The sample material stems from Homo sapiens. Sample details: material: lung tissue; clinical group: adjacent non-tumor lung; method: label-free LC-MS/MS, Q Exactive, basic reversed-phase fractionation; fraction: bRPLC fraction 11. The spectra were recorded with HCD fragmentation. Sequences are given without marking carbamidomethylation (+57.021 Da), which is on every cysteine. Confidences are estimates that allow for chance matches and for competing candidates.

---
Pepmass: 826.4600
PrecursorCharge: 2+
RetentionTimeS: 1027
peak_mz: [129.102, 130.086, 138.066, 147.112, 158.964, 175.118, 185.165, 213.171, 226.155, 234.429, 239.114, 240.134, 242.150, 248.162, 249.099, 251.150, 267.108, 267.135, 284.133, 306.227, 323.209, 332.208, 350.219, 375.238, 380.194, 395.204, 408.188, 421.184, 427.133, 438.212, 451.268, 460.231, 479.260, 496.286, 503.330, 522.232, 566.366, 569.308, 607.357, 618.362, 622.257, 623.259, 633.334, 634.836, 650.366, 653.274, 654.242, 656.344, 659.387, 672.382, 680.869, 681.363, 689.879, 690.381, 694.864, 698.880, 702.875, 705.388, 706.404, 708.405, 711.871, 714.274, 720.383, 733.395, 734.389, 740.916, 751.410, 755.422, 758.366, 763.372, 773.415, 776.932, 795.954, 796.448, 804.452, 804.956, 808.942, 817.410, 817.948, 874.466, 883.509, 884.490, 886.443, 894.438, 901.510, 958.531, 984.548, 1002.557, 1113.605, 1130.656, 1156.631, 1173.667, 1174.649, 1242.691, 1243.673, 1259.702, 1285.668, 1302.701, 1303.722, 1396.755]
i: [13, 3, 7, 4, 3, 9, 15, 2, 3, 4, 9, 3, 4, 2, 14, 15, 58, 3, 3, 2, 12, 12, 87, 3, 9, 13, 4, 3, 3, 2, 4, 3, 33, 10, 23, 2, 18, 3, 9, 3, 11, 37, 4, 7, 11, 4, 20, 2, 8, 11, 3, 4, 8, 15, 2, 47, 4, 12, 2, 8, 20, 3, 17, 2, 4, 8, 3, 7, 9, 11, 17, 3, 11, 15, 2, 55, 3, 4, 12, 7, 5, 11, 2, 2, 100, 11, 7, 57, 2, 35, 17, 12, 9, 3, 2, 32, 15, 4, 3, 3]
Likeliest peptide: [Carbamyl]-VLHEKTPVSDRVTK
Confidence in the match: 0.80
Close rivals: VLHEK[Carbamyl]TPVSDRVTK (0.15)
Too few site-determining ions to place the modification firmly.
From protein: Albumin (ALB, P02768); Position in protein: 486-499; Protein's organism: Homo sapiens; Precursor neutral mass: 1650.905 Da
What each peak is (best match): {"y8": 901.51, "y9": 1002.56, "y12(2+)": 698.88, "y10": 1130.66, "y11": 1259.70, "y4": 503.33, "y1-18": 129.10, "int(HEK)": 395.20, "y6": 705.39, "prec-17(2+)": 817.95, "b5": 650.37, "y8-17": 884.49, "int(LHE)": 380.19, "y12-18(2+)": 689.88, "y9-18": 984.55, "y13(2+)": 755.42, "y8-18": 883.51, "b5-17": 633.33, "y1": 147.11, "b6-17": 734.39, "b12(2+)": 702.88, "y1-17": 130.09, "y12": 1396.76, "y5": 618.36, "b6": 751.41, "y7": 804.45, "b6-18": 733.40, "y2": 248.16}